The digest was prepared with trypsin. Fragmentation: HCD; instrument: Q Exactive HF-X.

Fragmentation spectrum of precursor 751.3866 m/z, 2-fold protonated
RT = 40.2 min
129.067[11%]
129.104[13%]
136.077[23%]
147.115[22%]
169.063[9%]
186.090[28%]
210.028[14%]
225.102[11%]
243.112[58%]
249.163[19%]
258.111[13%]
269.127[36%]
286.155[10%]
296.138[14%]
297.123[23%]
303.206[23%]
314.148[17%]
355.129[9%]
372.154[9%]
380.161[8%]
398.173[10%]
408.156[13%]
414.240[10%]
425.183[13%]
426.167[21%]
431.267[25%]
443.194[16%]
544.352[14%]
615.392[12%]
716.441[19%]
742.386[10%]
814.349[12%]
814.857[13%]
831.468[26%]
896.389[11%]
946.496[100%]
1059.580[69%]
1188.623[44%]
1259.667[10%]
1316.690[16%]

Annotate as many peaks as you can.
internal GA = 129.067 | y1-H2O = 129.104 | y1 = 147.115 | b2-NH3 = 169.063 | b2 = 186.090 | b3-H2O = 225.102 | b3 = 243.112 | internal GAE = 258.111 | a4 = 286.155 | b4-H2O = 296.138 | b4-NH3 = 297.123 | y3 = 303.206 | b4 = 314.148 | internal NGAE = 372.154 | y4-NH3 = 414.240 | b5-H2O = 425.183 | b5-NH3 = 426.167 | y4 = 431.267 | b5 = 443.194 | y5 = 544.352 | y6 = 615.392 | y7 = 716.441 | precursor-H2O++ = 742.386 | y8 = 831.468 | y9 = 946.496 | y10 = 1059.580 | y11 = 1188.623 | y12 = 1259.667 | y13 = 1316.690

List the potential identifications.
ANGAEIDDTAIQGVK, firm, 99%

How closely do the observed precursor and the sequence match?
+11.1 ppm, based on a calculated m/z of 751.3783.

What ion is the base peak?
m/z 946.496 is due to y9, that is, the last 9 residues (DDTAIQGVK), charge 1+.